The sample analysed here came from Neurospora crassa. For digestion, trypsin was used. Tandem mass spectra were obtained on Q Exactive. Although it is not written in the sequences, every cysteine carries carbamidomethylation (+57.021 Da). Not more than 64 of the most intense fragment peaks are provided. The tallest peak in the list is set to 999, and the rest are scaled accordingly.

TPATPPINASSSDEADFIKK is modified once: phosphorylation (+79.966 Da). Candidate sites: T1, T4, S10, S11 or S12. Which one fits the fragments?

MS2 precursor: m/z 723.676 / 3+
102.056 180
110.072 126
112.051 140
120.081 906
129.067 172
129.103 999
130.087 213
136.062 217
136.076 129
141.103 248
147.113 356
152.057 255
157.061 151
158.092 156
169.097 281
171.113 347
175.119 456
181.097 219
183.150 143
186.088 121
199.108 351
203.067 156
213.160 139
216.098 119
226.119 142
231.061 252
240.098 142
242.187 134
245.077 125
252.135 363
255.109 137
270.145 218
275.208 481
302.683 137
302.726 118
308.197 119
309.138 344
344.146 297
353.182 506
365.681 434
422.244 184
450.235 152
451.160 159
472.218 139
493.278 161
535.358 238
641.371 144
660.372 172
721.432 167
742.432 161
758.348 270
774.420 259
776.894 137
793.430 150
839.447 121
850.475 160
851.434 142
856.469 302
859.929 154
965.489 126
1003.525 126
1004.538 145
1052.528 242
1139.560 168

For b2 at 199.108 and b3 at 270.145, T4 gives a match and placement on T1 gives none. The ions b4 at 451.160, b7 at 758.348 and y16(2+) at 859.929 fit T4 and not S10. Putting the modification on T4 matches b4 at 451.160, b7 at 758.348 and y10 at 1139.560; putting it on S11 does not. Position of the modification: T4. Written out: TPAT[+79.9663]PPINASSSDEADFIKK.

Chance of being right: 85%
Alternatives: T[+79.9663]PATPPINASSSDEADFIKK (10%)
Explained peaks for the leading candidate:
* 147.113 = y1
* 275.208 = y2
* 535.358 = y4
* 721.432 = y6
* 850.475 = y7
* 965.489 = y8
* 1052.528 = y9
* 1139.560 = y10
* 859.929 = y16(2+)
* 199.108 = b2
* 270.145 = b3
* 451.160 = b4
* 758.348 = b7
* 129.103 = y1-H2O
* 130.087 = y1-NH3
* 181.097 = b2-H2O
* 252.135 = b3-H2O
* 353.182 = b4-H3PO4
* 450.235 = b5-H3PO4
* 660.372 = b7-H3PO4
* 774.420 = b8-H3PO4
* 171.113 = a2
* 141.103 = internal PA-CO
* 158.092 = internal NA-CO
* 169.097 = internal PA
* 186.088 = internal NA
* 203.067 = internal SD
* 242.187 = internal IK
* 245.077 = internal DE
* 308.197 = internal PPI
* 493.278 = internal PPINA
* 102.056 = immonium E
* 120.081 = immonium F